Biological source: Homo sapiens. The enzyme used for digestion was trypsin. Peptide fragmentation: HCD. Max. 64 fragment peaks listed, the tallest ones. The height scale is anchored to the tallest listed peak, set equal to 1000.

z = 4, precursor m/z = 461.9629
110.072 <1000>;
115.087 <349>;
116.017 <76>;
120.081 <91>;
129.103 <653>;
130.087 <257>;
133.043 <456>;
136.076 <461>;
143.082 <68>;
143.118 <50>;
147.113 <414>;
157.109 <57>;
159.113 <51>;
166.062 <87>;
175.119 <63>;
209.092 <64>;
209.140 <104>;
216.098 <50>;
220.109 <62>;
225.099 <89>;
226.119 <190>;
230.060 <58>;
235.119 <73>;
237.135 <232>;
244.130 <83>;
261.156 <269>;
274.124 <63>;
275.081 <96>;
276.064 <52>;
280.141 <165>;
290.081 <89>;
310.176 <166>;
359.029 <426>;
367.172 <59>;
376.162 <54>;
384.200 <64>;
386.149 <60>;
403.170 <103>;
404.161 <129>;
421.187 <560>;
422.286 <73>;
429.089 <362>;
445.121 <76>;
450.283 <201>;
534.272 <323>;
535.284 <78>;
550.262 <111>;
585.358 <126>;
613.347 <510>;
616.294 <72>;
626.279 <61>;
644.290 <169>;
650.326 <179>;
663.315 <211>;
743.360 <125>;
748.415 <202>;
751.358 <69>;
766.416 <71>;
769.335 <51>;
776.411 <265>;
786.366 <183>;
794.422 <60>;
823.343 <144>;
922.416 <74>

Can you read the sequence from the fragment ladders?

With a charge of 4+, the precursor at m/z 461.9629 amounts to 1843.822 Da as a neutral molecule.

Reading the y ions from the C-terminus, with water plus a proton (19.018) as the start:
y1 147.113: +128.095 = K
y2 261.156: +114.043 = N
y3 421.187: +160.031 = C(+57.02)
y4 534.272: +113.085 = L/I
y5 663.315: +129.043 = E
y6 823.343: +160.028 = C(+57.02)
y7 922.416: +99.073 = V
Interval from the last y ion to the full peptide (MH+): 922.41 = residues left unassigned

Reading from the N-terminal end, the b series starts at a proton (1.007):
b(n) 143.082: +142.075 = maybe A + A
b(n) 280.141: +137.059 = H
b(n) 367.172: +87.031 = S
b(n) 786.366: +419.194 = residues left unassigned

Across the two ladders, b 786.366 to the complement of y 922.416: 137.06 = H

Combined: [142.075 Da]HS[419.194 Da]HVC[Carbamidomethyl]ELC[Carbamidomethyl]NK. These steps give only the mass of each gap. Each L may be isoleucine.

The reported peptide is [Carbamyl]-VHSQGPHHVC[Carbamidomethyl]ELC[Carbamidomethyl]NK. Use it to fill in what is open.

- [Carbamyl]-V: calculated 142.074, observed 142.075
- QGPH: calculated 419.192, observed 419.194
Peptide mass: 1843.821 Da (calculated).

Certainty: high
Explained peaks:
110.072 immonium H
129.103 y1-H2O
421.187 y3
133.043 immonium C(cam)
147.113 y1
115.087 a1
534.272 y4
261.156 y2
130.087 y1-NH3
663.315 y5
786.366 b7
280.141 b2
823.343 y6
404.161 y3-NH3
403.170 y6-H2O++
244.130 y2-NH3
922.416 y7
143.082 b1
367.172 b3
769.335 b7-NH3